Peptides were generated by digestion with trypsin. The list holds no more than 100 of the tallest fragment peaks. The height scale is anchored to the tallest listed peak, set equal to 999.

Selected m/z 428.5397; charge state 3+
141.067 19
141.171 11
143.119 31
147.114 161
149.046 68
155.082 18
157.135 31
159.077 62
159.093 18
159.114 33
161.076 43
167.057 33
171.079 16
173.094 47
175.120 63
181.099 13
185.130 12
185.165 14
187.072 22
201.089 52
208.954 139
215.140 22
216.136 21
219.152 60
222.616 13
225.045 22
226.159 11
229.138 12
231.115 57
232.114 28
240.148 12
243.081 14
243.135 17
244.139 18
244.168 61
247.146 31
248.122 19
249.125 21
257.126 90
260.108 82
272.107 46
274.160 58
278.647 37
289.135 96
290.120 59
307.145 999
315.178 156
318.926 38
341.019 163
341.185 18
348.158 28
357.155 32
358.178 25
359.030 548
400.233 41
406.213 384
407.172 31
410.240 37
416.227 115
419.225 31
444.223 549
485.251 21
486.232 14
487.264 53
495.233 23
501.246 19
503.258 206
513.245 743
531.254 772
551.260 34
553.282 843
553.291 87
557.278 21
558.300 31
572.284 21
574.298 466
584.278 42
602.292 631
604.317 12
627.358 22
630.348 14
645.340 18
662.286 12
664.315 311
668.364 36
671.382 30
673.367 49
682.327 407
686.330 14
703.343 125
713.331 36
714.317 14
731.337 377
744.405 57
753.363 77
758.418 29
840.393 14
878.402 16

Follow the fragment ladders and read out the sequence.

The precursor is at m/z 428.5397, its charge is 3+, and its neutral mass is 1282.597 Da.

Series: y; read from: C-terminus; start: water plus a proton (19.018):
y1 147.114: +128.096 = K
y2 307.145: +160.031 = C(+57.02)
y3 406.213: +99.068 = V
y4 553.282: +147.069 = F
y5 682.327: +129.045 = E
y6 753.363: +71.036 = A
y7 840.393: +87.030 = S
Step from the final y ion to the whole peptide (MH+): 443.21 = an unresolved gap

b ladder (N-terminus first), start = proton (1.007):
b? 315.178: +314.171 = a gap that could be K + W
b? 444.223: +129.045 = E
b? 531.254: +87.031 = S
b? 602.292: +71.038 = A
b? 731.337: +129.045 = E
b? 878.402: +147.065 = F
MH+ minus water minus the last b ion: 387.19 = an unresolved gap

Sequence with mass gaps: [gap 314.171]ESAEFVC(cam)K.

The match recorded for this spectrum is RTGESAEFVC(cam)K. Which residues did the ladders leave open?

314.171: RTG, 314.170 by calculation
Its calculated mass is 1282.598 Da, and the precursor gives 1282.597.

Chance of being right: 99%
Interpreted peaks: y1 147.114 | y2 307.145 | y3 406.213 | y4 553.282 | y5 682.327 | y6 753.363 | y7 840.393 | b3 315.178 | b4 444.223 | b4(2+) 222.616 | b5 531.254 | b6 602.292 | b7 731.337 | b8 878.402 | y2-H2O 289.135 | y2-NH3 290.120 | y5-H2O 664.315 | b2-H2O 240.148 | b5-H2O 513.245 | b5-H2O(2+) 257.126 | b6-H2O 584.278 | b7-H2O 713.331 | a4 416.227 | a5 503.258 | a6 574.298 | a7 703.343 | int(TG-H2O) 141.067 | int(TG) 159.077 | int(AE-CO) 173.094 | int(GE) 187.072 | int(AE) 201.089 | int(FV-CO) 219.152 | int(VC(cam)-CO) 232.114 | int(FV) 247.146 | int(VC(cam)) 260.108 | int(AEF) 348.158